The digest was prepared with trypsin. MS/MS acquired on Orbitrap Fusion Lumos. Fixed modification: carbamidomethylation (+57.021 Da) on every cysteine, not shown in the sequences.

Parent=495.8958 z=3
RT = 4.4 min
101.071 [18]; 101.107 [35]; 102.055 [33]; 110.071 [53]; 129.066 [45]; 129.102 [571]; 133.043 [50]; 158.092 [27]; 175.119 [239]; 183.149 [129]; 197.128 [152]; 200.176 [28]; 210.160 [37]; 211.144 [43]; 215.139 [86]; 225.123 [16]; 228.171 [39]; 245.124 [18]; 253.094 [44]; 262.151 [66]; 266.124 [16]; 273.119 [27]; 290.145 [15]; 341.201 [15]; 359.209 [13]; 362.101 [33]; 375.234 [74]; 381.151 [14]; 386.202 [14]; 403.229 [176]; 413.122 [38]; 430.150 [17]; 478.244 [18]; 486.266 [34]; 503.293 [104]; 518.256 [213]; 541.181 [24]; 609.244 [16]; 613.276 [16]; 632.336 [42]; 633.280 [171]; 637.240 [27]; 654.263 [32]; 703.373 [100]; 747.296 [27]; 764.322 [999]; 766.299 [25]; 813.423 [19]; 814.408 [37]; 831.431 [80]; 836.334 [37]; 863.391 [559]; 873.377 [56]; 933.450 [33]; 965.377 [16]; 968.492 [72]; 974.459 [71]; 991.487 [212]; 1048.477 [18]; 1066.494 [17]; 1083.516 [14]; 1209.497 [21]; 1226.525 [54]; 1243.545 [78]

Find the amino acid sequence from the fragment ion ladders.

Converting the precursor at m/z 495.8958 (3+) to neutral mass gives 1484.666 Da.

Reading the y ions from the C-terminus, with water plus a proton (19.018) as the start:
y1 175.119: +156.101 = R
y2 262.151: +87.032 = S
y3 375.234: +113.083 = L/I
y4 503.293: +128.059 = Q
y5 632.336: +129.043 = E
y6 703.373: +71.037 = A
y7 831.431: +128.058 = Q
y8 968.492: +137.061 = H
y9 1083.516: +115.024 = D
y10 1243.545: +160.029 = C(+57.02)
Interval from the last y ion to the full peptide (MH+): 242.13 = a gap consistent with E + L/I, or K + N

So far the sequence reads [gap 242.13]CDHQAEQLSR, with masses in place of the unread parts. Mass does not tell L from I, so L stands for either.

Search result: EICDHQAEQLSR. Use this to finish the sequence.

The gap of 242.13 is EI, calculated 242.127.
Calculated mass 1484.668 Da; observed 1484.666 Da.

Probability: 0.99
Matched peaks:
Q immonium 101.071
a1 102.055
H immonium 110.071
C(cam) immonium 133.043
y1-NH3 158.092
y1 175.119
a2 215.139
b2-H2O 225.123
y2-NH3 245.124
y2 262.151
y3 375.234
int(DHQ) 381.151
int(CDH) 413.122
y4-NH3 486.266
y4 503.293
int(CDHQ) 541.181
y10-H2O^2 613.276
y5 632.336
b5-H2O 637.240
y6 703.373
y7-H2O 813.423
y7-NH3 814.408
y7 831.431
b7-H2O 836.334
b8-H2O 965.377
y8 968.492
y9-NH3 1066.494
y9 1083.516
y10-NH3 1226.525
y10 1243.545